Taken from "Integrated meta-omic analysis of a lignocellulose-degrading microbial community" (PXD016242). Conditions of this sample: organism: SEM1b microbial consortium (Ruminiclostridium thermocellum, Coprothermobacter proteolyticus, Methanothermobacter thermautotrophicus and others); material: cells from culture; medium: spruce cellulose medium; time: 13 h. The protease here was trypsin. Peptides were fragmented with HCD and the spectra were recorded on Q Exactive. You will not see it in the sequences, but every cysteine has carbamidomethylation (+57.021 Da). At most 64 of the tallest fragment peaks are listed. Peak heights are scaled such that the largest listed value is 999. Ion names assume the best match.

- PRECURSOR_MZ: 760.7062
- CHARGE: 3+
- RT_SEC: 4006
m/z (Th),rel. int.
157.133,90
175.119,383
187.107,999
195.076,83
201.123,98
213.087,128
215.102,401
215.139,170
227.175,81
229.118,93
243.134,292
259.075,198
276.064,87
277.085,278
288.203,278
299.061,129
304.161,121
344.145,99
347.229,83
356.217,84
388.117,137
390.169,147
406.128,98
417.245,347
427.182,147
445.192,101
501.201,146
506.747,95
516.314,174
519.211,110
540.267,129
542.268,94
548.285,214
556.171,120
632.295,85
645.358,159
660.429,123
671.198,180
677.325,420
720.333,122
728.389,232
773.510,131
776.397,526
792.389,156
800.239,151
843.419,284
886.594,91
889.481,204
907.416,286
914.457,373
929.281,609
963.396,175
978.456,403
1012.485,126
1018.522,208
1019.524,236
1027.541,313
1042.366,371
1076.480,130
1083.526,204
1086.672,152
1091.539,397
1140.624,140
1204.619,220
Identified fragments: y1 175.119 | y2 304.161 | y3 417.245 | y4 516.314 | y5 645.358 | y6 792.389 | y7 907.416 | y8 978.456 | y9 1091.539 | y10 1204.619 | b2 215.102 | b3 344.145 | b4 445.192 | b8 963.396 | b9 1076.480 | y6-CH4SO 728.389 | y7-CH4SO 843.419 | y8-CH4SO 914.457 | y9-CH4SO 1027.541 | y10-CH4SO 1140.624 | b4-H2O 427.182 | b5-H2O 540.267 | a2 187.107 | int ELI 356.217 | int EM[Oxidation]E-H2O 388.117 | int IEM[Oxidation] 390.169 | int EM[Oxidation]E 406.128 | int IEM[Oxidation]E 519.211
Suggested sequence: DVETIEM[Oxidation]ELILADM[Oxidation]EVLER (almost certain)
Mods: oxidation on M7 and oxidation on M14 | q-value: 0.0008 | Protein: Ribosome-binding ATPase YchF (ychF, A3DDT2) | Residues: 122-140 | Taxon: Acetivibrio thermocellus
Probable second peptide in the scan: SM[Oxidation]TGHLLGAAGAIEAIITVLSIK (3+), giving y3 347.229 | y6 660.429 | y7 773.510 | y8 886.594 | b11 1012.485 | b12 1083.526 | y10 1086.672